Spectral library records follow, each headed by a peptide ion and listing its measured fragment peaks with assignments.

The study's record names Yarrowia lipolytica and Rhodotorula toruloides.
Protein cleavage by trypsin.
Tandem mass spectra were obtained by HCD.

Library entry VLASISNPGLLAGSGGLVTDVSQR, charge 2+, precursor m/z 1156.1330
134.732:6
178.315:39
213.158:7 "b2"
353.215:12 "b4-H2O"
371.232:10 "b4"
390.206:11 "y3"
421.461:7
456.318:7
650.338:8
685.386:9 "b7"
705.354:17 "y6"
719.181:7
804.416:12 "y7"
813.939:16 "y17++"
1031.546:18 "y10"
1118.556:8
1175.600:40 "y12"
1246.634:55 "y13"
1359.720:42 "y14"
1402.312:8
1472.786:9 "y15"
1487.223:8
1626.878:100 "y17"
1740.912:13 "y18"
1827.950:18 "y19"
Reliability: 0.99

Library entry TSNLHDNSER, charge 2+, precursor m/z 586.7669
110.070:9 "immonium H"
116.285:6
117.997:5
121.105:5
125.577:6
129.101:12
130.086:7
175.117:14 "y1"
178.322:24
213.124:9
285.121:10 "b3-H2O"
294.658:17
303.128:11 "b3"
379.162:33 "y6++"
424.147:9
435.706:12 "y7++"
450.725:14
492.725:33 "y8++"
505.235:15 "y4"
532.253:18
536.244:18 "y9++"
541.730:13
554.257:100
564.758:9
569.249:12
577.759:31 "p-H2O++"
578.251:25 "p-NH3++"
620.262:41 "y5"
679.271:11
757.319:84 "y6"
857.414:13
859.487:12
870.406:19 "y7"
900.451:12
1169.576:12
Reliability: 0.99

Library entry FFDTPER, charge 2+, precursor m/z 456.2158
110.071:2
120.080:97 "immonium F"
120.089:1
129.102:2
136.075:2
147.113:2
156.077:2
169.133:1
175.119:10 "y1"
178.312:1
185.165:1
221.128:2
237.123:4
253.093:1
263.102:2 "internal FD"
267.149:62 "a2"
295.144:10 "b2"
332.654:2
360.935:3
362.932:9
366.176:1
373.677:2 "y6-H2O++"
375.958:2
377.955:5
384.188:5 "y3-NH3"
401.214:16 "y3"
410.172:4 "b3"
447.211:2 "p-H2O++"
458.237:5
502.262:41 "y4"
502.346:2
573.263:2
599.278:9 "y5-H2O"
600.265:2 "y5-NH3"
617.289:100 "y5"
646.336:2
664.303:3
699.339:2
746.347:3 "y6-H2O"
764.356:35 "y6"
Reliability: 0.99

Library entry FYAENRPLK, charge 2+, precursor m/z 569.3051
120.080:29 "immonium F"
129.102:2 "y1-H2O"
130.086:3 "y1-NH3"
136.075:25 "immonium Y"
147.112:6 "y1"
173.092:2
207.112:2 "internal YA-CO"
235.108:2 "internal YA"
269.168:2
283.144:69 "a2"
311.139:22 "b2"
357.250:5 "y3"
382.176:7 "b3"
388.228:2
414.240:15 "y7++"
471.230:2 "internal AENR"
487.261:2 "y8-NH3++"
495.772:30 "y8++"
511.218:1 "b4"
513.352:2 "y4"
551.288:2
560.300:3 "p-H2O++"
560.793:4 "p-NH3++"
610.365:2 "y5-NH3"
627.393:17 "y5"
681.367:2
699.378:7
738.425:2 "y6-H2O"
739.409:1 "y6-NH3"
756.435:20 "y6"
781.362:5 "b6"
809.461:4 "y7-H2O"
810.445:7 "y7-NH3"
827.471:100 "y7"
844.427:1
963.503:3 "a8"
973.506:1
990.533:17 "y8"
991.500:8 "b8"
1009.511:3
Reliability: 0.99